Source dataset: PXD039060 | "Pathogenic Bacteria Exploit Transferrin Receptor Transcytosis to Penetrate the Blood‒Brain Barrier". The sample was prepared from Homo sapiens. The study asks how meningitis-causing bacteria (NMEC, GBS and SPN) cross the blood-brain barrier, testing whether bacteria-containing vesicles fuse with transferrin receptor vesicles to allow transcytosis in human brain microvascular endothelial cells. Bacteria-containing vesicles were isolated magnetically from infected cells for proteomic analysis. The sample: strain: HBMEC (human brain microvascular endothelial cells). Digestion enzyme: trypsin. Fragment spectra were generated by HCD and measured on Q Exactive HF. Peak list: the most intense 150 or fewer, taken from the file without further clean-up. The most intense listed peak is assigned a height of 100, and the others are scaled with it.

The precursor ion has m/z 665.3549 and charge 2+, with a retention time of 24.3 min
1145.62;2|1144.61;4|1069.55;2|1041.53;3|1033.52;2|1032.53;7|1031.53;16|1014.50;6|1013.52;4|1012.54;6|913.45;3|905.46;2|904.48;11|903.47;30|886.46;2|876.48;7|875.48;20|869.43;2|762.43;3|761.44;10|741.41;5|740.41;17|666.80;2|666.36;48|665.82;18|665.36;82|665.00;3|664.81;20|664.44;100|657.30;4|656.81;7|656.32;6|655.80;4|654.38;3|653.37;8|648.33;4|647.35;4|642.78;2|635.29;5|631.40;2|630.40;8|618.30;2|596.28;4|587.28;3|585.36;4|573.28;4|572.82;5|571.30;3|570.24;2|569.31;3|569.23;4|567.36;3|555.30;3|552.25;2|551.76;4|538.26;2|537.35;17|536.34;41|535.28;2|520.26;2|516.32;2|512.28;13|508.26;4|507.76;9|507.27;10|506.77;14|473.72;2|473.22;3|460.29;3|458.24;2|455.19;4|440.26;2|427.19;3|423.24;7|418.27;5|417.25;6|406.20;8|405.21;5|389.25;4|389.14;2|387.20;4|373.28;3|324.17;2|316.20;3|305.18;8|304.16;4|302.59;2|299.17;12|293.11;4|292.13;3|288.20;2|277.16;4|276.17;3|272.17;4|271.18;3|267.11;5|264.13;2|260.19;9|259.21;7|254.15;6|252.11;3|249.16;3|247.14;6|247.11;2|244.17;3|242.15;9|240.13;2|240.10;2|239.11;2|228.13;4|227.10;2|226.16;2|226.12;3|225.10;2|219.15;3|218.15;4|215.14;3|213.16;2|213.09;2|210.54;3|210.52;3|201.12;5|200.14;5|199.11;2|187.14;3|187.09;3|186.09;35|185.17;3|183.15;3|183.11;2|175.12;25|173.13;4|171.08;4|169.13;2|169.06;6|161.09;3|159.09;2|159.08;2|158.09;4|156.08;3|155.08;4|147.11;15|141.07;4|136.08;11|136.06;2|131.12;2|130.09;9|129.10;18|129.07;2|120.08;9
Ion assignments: 175.12: y1 +R, 304.16: y2 +E, 417.25: y3 +L, 653.37: y5 +HV, 740.41: y6 +S, 903.47: y7 +Y, 1031.53: y8 +Q, 1144.61: y9 +I, 572.82: y9++, 186.09: b2 +AN, 299.17: b3 +I, 913.45: b8, 1013.52: y8-H2O, 1014.50: y8-NH3, 507.76: y8-NH3++, 169.06: b2-NH3, 158.09: a2, 271.18: a3, 324.17: internal-SHV, 405.21: internal-IQY, 136.08: Imm-Y, 187.09: b2 13C, 508.26: y8-NH3++ 13C, 654.38: y5 13C, 741.41: y6 13C, 904.48: y7 13C, 1032.53: y8 13C
Peptide: ANIQYSHVLER
Assignment confidence: probable
Also possible: -
PTMs: none | Formula: C58H92N18O18 | Monoisotopic mass: 1328.6837 Da | Precursor mass error: +8.7 ppm | Intensity explained: 24% | Bond coverage: 8 of 10 | Protein: Cytoplasmic dynein 2 heavy chain 1 (DYNC2H1, Q8NCM8) | Position in protein: 3095-3105 | Taxon: Homo sapiens | Precursor neutral mass: 1328.695 Da